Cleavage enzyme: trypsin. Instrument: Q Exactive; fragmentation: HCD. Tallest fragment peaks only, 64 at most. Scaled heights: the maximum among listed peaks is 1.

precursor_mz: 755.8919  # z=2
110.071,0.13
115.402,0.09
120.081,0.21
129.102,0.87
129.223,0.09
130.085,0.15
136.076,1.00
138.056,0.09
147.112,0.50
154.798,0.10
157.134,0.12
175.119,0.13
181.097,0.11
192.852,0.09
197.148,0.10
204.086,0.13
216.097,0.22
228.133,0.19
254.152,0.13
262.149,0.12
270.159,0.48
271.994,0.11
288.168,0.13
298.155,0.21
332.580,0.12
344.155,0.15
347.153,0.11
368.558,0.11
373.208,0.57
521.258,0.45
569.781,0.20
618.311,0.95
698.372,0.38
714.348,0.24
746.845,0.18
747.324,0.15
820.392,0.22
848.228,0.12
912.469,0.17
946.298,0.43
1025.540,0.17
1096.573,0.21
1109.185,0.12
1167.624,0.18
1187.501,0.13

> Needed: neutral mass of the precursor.
1509.769 Da, where the mass equals 2 times (m/z − 1.00728).

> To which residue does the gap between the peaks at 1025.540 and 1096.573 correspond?
Observed 71.033, residue mass 71.037, matched to alanine (A).

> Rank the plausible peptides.
TNQAAIVDPVEPEK
Reliability: 99%

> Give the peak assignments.
147.112 is y1, 373.208 is y3, 912.469 is y8, 1025.540 is y9, 1096.573 is y10, 1167.624 is y11, 216.097 is b2, 344.155 is b3, 698.372 is b7, 129.102 is y1-18, 130.085 is y1-17

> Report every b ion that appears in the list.
b2, b3 and b7.

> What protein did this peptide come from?
hydroxyacylglutathione hydrolase (TRIADDRAFT_20939, B3RPZ7, Trichoplax adhaerens), residues 22 to 35.

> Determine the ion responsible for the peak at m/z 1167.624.
That peak, m/z 1167.624, is y11: the last 11 residues (AAIVDPVEPEK), charge 1+.